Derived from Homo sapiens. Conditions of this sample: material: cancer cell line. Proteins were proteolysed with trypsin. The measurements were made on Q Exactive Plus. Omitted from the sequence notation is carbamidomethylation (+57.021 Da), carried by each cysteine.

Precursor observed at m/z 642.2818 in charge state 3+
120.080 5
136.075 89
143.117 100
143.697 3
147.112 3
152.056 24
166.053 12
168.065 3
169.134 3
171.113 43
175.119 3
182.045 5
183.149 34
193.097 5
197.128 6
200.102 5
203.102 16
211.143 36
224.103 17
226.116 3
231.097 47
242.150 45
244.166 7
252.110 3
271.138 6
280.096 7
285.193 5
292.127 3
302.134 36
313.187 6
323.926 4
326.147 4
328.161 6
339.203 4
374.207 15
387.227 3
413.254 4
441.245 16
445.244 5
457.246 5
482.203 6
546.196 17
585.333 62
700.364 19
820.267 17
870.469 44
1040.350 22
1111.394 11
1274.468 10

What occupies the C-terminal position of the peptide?
The residue is methionine (M).

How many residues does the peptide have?
17 amino acid residues.

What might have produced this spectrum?
GIAAQPLYAGYCNHENM[Oxidation], 0.99

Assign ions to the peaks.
{"y1": 166.053, "y2": 280.096, "y4": 546.196, "y6": 820.267, "y8": 1040.350, "y9": 1111.394, "y10": 1274.468, "b2": 171.113, "b3": 242.150, "b4": 313.187, "b5": 441.245, "a2": 143.117, "a4": 285.193, "int PL-CO": 183.149, "int AQ": 200.102, "int PL": 211.143, "int QP": 226.116, "int NH": 252.110, "int AAQ": 271.138, "int YAG": 292.127, "int QPL": 339.203, "int PLY": 374.207, "int PLYA": 445.244, "imm(Y)": 136.075}

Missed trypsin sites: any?
The peptide contains none.

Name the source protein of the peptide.
Beta-hexosaminidase subunit beta (HEXB, P07686), residues 540 to 556.